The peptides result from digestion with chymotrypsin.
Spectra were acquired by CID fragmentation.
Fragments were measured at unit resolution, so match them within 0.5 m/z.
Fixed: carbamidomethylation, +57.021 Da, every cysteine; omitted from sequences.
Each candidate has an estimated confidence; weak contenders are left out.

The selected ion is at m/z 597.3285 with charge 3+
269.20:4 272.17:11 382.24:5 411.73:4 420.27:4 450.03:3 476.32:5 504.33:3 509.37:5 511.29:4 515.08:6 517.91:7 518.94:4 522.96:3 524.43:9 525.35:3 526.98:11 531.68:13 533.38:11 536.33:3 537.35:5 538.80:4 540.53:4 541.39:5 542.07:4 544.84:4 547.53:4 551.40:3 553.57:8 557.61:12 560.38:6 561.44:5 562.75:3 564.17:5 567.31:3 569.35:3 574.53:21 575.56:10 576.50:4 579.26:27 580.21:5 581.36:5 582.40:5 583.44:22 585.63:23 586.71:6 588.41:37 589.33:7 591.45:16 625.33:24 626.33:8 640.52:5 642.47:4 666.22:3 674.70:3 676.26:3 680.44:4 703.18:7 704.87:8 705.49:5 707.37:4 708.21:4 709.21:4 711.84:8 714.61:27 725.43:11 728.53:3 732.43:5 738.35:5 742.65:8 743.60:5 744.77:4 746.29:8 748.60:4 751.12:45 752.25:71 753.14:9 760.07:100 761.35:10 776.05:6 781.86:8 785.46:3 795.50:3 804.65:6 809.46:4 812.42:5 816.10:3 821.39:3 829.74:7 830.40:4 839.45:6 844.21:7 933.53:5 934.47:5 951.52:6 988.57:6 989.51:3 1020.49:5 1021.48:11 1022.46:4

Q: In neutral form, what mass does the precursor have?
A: Take the m/z, subtract 1.00728, multiply what remains by 3, and you get 1788.964 Da.

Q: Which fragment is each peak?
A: 269.20 = y2 +HL, 382.24 = y3 +L, 511.29 = y4 +E, 625.33 = y5 +N, 738.35 = y6 +L, 839.45 = y7 +T, 533.38 = y9++ +PE, 711.84 = y12++ +KDL, 760.07 = y13++ +P, 272.17 = b3 +TGI, 725.43 = b7, 526.98 = b10++ +PET, 583.44 = b11++ +L, 704.87 = b13++ +NE, 761.35 = b14++ +L, 524.43 = y9-H2O++, 751.12 = y13-H2O++, 574.53 = b11-H2O++, 591.45 = prec-H2O+++, 626.33 = y5 isotope

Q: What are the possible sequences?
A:
1. TGIPKDLPETLNELHL - 99%